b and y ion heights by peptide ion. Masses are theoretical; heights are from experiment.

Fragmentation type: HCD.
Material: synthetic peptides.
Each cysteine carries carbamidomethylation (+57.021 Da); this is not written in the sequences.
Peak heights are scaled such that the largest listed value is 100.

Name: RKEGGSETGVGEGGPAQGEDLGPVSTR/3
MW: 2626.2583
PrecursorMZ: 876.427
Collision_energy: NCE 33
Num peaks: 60
175.1190 15 y1
276.1666 13 y2
280.1635 4 y5++
285.2033 7 b2
308.1641 1 b6++
308.6743 1 y6++
363.1987 44 y3
372.6854 2 b7++
414.2459 8 b3
423.2092 3 b8++
451.7200 19 b9++
462.2671 4 y4
471.2674 2 b4
487.2511 20 y9++
501.2542 9 b10++
515.7618 3 y10++
528.2889 4 b5
529.7649 7 b11++
559.3198 39 y5
579.7911 4 y11++
594.2862 9 b12++
615.3097 4 y12++
615.3209 4 b6
616.3413 88 y6
622.7969 8 b13++
651.3077 19 b14++
663.8361 27 y13++
692.3468 5 y14++
699.8340 7 b15++
720.8575 2 y15++
729.4254 58 y7
735.3526 12 b16++
744.3635 24 b7
785.3788 3 y16++
799.3819 10 b17++
813.8895 1 y17++
827.8926 2 b18++
844.4523 33 y8
892.4139 2 b19++
902.4326 18 b9
942.4583 1 y20++
949.9274 4 b20++
973.4949 36 y9
1001.5010 22 b10
1006.4694 2 b21++
1006.9796 1 y21++
1030.5164 100 y10
1034.9801 1 b22++
1058.5225 11 b11
1158.5750 27 y11
1187.5651 22 b12
1229.6121 14 y12
1244.5865 14 b13
1301.6080 35 b14
1326.6648 19 y13
1383.6863 7 y14
1440.7078 11 y15
1469.6979 5 b16
1569.7504 2 y16
1626.7719 7 y17

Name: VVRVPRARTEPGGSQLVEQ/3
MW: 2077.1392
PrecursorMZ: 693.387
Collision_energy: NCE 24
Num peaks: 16
147.0764 69 y1
276.1190 34 y2
354.2374 5 b6++
355.2452 5 b3
375.1874 9 y3
467.8065 6 b8++
488.2715 5 y4
582.8516 50 b10++
659.8887 5 b12++
795.9448 25 b15++
852.4868 58 b16++
862.4579 6 y16++
902.0210 100 b17++
914.4578 21 y9
966.5423 72 b18++
1371.6863 6 y13

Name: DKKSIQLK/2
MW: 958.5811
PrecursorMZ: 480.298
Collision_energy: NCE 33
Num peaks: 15
147.1128 96 y1
244.1292 25 b2
260.1969 29 y2
358.7369 10 y6++
372.2242 8 b3
388.2554 11 y3
407.2451 3 b7++
422.7844 100 y7++
459.2562 5 b4
501.3395 9 y4
572.3402 5 b5
588.3715 73 y5
700.3988 10 b6
716.4665 79 y6
813.4828 9 b7

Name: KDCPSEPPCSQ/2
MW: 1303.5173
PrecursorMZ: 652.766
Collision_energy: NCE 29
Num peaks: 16
147.0764 25 y1
234.1084 27 y2
244.1292 4 b2
394.1391 4 y3
404.1598 9 b3
407.6736 3 b7++
456.2000 2 b8++
491.1919 9 y4
536.2153 2 b9++
588.2446 100 y5
717.2872 68 y6
814.3400 5 b7
901.3720 6 y8
911.3928 2 b8
1071.4233 15 b9
1158.4554 8 b10

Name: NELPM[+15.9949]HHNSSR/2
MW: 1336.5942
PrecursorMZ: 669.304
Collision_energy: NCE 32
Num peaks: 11
175.1190 74 y1
244.0928 100 b2
357.1768 29 b3
369.1755 8 y6++
442.6932 8 y7++
463.2259 14 y4
491.2196 94 y8++
547.7617 36 y9++
600.2849 33 y5
737.3438 30 y6
981.4319 65 y8

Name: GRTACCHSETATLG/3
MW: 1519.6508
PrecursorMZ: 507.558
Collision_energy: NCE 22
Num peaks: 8
189.1234 15 y2
290.1711 1 y3
530.2084 4 b9++
580.7322 7 b10++
616.2508 30 b11++
666.7746 100 b12++
723.3167 3 b13++
843.3348 1 b7

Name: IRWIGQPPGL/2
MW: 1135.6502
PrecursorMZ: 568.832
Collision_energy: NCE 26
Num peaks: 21
132.1019 1 y1
189.1234 1 y2
270.1924 2 b2
286.1761 8 y3
313.6923 1 b5++
377.7216 6 b6++
383.2289 100 y4
426.2480 6 b7++
456.2718 1 b3
474.7743 2 b8++
503.2851 3 b9++
511.2875 1 y5
512.2903 1 y9++
569.3558 11 b4
626.3773 3 b5
681.3930 1 y7
754.4359 87 b6
851.4886 2 b7
867.4723 1 y8
1005.5629 2 b9
1023.5734 1 y9

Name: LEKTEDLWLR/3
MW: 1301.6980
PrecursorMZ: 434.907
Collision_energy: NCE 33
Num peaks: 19
175.1190 36 y1
237.6448 2 y3++
243.1339 8 b2
288.2030 55 y2
294.1868 2 y4++
301.1632 1 b5++
358.6767 4 b6++
371.2289 3 b3
472.2766 4 b4
474.2823 100 y3
530.7929 10 y8++
587.3664 30 y4
595.3142 2 y9++
601.3192 4 b5
702.3933 24 y5
716.3461 20 b6
829.4302 3 b7
831.4359 22 y6
932.4836 49 y7

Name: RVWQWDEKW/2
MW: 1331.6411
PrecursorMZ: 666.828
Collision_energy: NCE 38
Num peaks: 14
205.0972 6 y1
256.1768 9 b2
285.6610 1 b4++
333.1921 13 y2
442.2561 14 b3
462.2347 2 y3
564.7829 1 b8++
570.3147 34 b4
577.2617 1 y4
756.3940 11 b5
763.3409 1 y5
871.4210 100 b6
1000.4636 24 b7
1128.5585 8 b8

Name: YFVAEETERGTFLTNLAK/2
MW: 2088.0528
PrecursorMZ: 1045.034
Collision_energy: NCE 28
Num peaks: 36
147.1128 33 y1
218.1499 79 y2
311.1390 100 b2
331.2340 40 y3
410.2074 58 b3
445.2769 42 y4
481.2445 12 b4
546.3246 47 y5
610.2871 16 b5
659.4086 18 y6
715.8329 17 b12++
739.3297 17 b6
740.3937 20 y13++
772.3750 30 b13++
804.9150 16 y14++
806.4771 12 y7
822.8989 27 b14++
840.4336 35 y15++
879.9203 19 b15++
889.9678 47 y16++
936.4623 59 b16++
963.5020 17 y17++
964.5462 10 y9
1120.6473 11 y10
1125.5211 28 b9
1283.5902 32 b11
1350.7375 16 y12
1430.6587 35 b12
1479.7802 11 y13
1543.7427 48 b13
1608.8228 18 y14
1644.7904 34 b14
1679.8599 28 y15
1758.8334 25 b15
1871.9174 20 b16
1942.9545 19 b17

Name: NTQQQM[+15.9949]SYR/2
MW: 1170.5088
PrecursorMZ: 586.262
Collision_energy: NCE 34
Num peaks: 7
175.1190 33 y1
216.0979 27 b2
425.2143 33 y3
572.2497 38 y4
700.3083 36 y5
828.3669 100 y6
956.4254 49 y7

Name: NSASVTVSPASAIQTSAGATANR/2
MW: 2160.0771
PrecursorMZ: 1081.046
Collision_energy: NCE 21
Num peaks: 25
360.1514 8 b4
459.2198 7 b5
461.2467 12 y4
560.2675 15 b6
589.3052 9 y6
659.3359 15 b7
660.3423 13 y7
746.3679 23 b8
747.3744 15 y8
848.4221 14 y9
851.9396 6 y18++
914.4578 5 b10
944.9898 7 y20++
976.4807 24 y10
980.5084 8 y21++
1072.5270 61 b12
1089.5647 12 y11
1160.6018 7 y12
1185.6110 11 b13
1247.6339 7 y13
1415.7238 91 y15
1502.7557 100 y16
1601.8242 15 y17
1702.8718 30 y18
1801.8927 8 b20

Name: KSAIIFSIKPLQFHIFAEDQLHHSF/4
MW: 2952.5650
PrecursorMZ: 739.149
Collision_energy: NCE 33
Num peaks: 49
166.0863 45 y1
216.1343 13 b2
253.1183 18 y2
287.1714 10 b3
320.6637 2 y5++
390.1772 100 y3
400.2554 34 b4
400.2568 34 b11+++
494.2371 4 y12+++
513.3395 41 b5
527.2361 44 y4
537.6521 34 b14+++
542.2463 3 y9++
543.3395 3 b10++
575.3468 7 b15+++
599.8815 2 b11++
615.7805 5 y10++
640.3202 10 y5
655.9917 5 y16+++
660.4079 21 b6
663.9108 6 b12++
672.3226 6 y11++
698.6901 4 y17+++
737.4450 25 b13++
740.8521 4 y12++
747.4399 24 b7
765.3954 3 y19+++
768.3787 12 y6
772.0913 3 b20+++
805.9745 18 b14++
814.4182 5 y20+++
852.1129 3 y21+++
860.5240 20 b8
862.5165 6 b15++
883.4057 11 y7
913.4866 5 y23+++
934.9576 6 y15++
942.4973 8 y24+++
983.4839 40 y16++
988.6190 4 b9
1047.5314 10 y17++
1083.4854 23 y9
1093.6040 6 b19++
1104.0735 4 y18++
1147.5895 8 y19++
1157.6333 6 b20++
1221.1237 5 y20++
1230.5538 28 y10
1343.6378 6 y11

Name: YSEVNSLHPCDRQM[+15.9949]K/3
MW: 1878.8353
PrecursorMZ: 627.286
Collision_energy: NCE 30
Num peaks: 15
147.1128 6 y1
251.1026 37 b2
380.1452 10 b3
475.7128 16 y7++
544.2422 14 y8++
578.3079 3 y4
600.7842 3 y9++
644.3003 16 y10++
701.3217 58 y11++
750.8560 58 y12++
815.3773 83 y13++
858.8932 100 y14++
950.4183 50 y7
1087.4772 11 y8
1200.5613 2 y9